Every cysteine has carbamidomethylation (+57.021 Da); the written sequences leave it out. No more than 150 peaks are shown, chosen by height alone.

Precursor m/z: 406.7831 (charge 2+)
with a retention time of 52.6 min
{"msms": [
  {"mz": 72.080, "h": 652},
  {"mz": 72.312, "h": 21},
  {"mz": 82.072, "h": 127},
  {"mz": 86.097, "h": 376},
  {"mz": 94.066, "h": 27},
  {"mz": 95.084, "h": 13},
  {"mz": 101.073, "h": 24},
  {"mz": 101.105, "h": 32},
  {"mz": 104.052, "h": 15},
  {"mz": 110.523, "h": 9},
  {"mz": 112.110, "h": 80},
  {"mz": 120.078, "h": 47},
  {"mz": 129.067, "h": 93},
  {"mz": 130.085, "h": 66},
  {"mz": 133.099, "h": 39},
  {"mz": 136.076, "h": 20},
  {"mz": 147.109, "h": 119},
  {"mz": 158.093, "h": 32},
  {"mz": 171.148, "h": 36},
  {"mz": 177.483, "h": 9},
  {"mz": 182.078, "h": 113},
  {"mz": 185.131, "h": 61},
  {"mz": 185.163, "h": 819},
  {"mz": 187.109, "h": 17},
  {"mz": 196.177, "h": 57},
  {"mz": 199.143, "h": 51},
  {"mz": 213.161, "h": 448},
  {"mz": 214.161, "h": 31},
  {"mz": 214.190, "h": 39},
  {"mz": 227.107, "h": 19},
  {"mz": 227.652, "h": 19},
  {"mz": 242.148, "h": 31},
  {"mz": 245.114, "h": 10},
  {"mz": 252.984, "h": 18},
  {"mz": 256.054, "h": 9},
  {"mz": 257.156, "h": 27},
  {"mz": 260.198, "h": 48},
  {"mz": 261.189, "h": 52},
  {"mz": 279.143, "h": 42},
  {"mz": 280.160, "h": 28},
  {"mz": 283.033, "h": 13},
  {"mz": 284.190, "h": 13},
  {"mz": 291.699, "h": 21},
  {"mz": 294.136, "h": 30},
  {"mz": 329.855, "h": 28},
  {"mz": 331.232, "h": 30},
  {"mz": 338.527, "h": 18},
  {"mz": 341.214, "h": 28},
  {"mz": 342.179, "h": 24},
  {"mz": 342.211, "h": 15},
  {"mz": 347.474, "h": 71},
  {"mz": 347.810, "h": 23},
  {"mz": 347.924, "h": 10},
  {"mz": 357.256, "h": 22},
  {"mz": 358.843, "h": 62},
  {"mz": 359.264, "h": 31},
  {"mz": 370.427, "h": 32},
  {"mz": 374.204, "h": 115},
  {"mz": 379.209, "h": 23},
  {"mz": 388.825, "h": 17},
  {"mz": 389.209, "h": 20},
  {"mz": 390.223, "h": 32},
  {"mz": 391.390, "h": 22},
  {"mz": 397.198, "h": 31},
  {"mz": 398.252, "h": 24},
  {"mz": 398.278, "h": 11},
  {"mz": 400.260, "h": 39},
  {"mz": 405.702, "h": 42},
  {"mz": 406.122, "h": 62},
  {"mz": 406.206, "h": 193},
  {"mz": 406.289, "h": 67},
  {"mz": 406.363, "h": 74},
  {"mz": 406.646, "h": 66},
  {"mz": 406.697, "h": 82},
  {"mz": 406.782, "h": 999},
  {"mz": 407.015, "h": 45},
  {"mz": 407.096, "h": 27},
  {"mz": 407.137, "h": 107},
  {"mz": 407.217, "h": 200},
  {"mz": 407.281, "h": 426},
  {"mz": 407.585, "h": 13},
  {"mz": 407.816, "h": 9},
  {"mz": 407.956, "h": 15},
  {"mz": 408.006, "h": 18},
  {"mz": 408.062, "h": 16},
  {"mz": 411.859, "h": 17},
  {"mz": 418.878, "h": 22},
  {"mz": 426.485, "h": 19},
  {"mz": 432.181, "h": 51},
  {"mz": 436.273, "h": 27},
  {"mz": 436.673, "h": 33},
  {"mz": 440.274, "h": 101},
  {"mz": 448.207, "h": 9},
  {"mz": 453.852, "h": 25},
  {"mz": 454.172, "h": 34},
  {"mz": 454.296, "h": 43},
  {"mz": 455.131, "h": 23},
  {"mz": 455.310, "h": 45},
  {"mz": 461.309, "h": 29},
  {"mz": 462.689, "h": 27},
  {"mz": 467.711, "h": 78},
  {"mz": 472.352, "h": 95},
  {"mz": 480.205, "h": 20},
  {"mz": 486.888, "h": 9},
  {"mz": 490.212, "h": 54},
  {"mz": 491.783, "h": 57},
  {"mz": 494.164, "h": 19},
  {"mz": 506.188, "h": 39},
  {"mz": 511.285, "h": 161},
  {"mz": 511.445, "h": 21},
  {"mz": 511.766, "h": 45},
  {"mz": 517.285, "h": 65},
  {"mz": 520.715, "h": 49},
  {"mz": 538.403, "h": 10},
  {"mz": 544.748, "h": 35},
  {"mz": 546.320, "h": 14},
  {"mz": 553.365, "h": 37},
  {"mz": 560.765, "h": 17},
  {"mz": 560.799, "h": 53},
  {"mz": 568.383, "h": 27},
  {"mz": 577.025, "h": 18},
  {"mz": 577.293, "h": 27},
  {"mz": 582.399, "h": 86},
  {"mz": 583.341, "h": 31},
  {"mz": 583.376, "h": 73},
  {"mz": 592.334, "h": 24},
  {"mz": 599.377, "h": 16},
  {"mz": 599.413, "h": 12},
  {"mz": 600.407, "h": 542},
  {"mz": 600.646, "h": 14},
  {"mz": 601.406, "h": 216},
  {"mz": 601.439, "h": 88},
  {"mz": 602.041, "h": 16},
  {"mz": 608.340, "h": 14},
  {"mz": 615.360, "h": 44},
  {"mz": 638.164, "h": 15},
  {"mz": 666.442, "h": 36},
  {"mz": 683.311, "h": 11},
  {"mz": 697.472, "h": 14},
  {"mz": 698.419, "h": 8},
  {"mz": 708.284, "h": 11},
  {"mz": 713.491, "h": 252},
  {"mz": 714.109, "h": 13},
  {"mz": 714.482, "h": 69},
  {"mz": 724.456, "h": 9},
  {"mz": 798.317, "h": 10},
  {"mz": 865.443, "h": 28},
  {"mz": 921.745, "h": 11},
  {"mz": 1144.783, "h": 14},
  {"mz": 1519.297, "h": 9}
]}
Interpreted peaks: y(2) +LK at 260.198; y(3) +V at 359.264; y(4) +I at 472.352; y(5) +Q at 600.407; y(6) +L at 713.491; y(6)++ at 357.256; b(2) +VL at 213.161; b(3) +Q at 341.214; b(4) +I at 454.296; b(5) +V at 553.365; b(6) +L at 666.442; y(1)-NH3 at 130.085; y(5)-NH3 at 583.376; a(2) at 185.163; precursor++ at 406.782; int LQ at 242.148; imm. V at 72.080; imm. L/I at 86.097; y(5) isotope at 601.406
Putative peptide: VLQIVLK
Est. probability: 98%
Runners-up: nothing close
Modified residues: none
Molecular formula: C39H73N9O9
Precursor error: -1.8 ppm
Cleavages seen: 6 of 6

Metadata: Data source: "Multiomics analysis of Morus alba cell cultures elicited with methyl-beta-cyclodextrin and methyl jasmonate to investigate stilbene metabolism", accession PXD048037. The biological source of the sample is Morus alba. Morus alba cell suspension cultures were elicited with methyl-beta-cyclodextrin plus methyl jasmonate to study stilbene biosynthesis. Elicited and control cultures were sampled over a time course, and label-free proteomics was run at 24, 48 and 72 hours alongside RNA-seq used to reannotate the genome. Sample conditions: material: suspension culture cells; extract: total protein, phenol extraction, tryptic digest. Peptides were generated by digestion with trypsin. Instrument: 6550 iFunnel Q-TOF LC/MS, CID.